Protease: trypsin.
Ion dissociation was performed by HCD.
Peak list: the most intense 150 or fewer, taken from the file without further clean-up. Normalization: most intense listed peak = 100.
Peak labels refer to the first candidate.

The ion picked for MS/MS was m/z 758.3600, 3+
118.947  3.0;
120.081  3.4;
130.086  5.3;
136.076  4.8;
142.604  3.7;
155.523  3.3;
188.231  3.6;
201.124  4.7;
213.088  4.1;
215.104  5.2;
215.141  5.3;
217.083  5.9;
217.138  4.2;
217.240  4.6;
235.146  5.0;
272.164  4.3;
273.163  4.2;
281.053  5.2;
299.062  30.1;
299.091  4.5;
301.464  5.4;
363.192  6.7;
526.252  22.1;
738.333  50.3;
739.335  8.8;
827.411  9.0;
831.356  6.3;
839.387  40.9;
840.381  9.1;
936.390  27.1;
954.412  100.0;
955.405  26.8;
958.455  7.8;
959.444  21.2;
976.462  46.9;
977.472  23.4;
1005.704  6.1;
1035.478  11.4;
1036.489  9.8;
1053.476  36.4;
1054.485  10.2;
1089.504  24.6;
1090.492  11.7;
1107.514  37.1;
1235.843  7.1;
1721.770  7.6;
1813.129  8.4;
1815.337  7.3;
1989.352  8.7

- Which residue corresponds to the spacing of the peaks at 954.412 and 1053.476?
  Observed 99.064, residue mass 99.068, matched to valine (V).

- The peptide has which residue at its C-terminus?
  Lysine (K)

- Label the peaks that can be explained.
  y1-NH3 130.086
Y immonium 136.076
internal SL 201.124
internal PD 213.088
internal VD 215.104
b2 215.141
internal DT 217.083
b3 272.164
y3 363.192
y4 526.252
y6 738.333
y6 13C 739.335
b8-H2O 827.411
y7 839.387
y8-H2O 936.390
y8 954.412
b9-H2O 958.455
b9-NH3 959.444
b9 976.462
b9 13C 977.472
y9-H2O 1035.478
y9-H2O 13C 1036.489
y9 1053.476
y9 13C 1054.485
b10-H2O 1089.504
b10-NH3 1090.492
b10 1107.514

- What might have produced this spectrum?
  LTGMQNSLMMLVDTPDYSEK
Probability correct: 99%
Other possibilities: none found

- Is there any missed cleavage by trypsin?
  It has none.

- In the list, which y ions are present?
  y3, y4, y6, y7, y8 and y9.

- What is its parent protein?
  Conserved oligomeric Golgi complex subunit 7 (COG7, P83436), residues 154 to 173.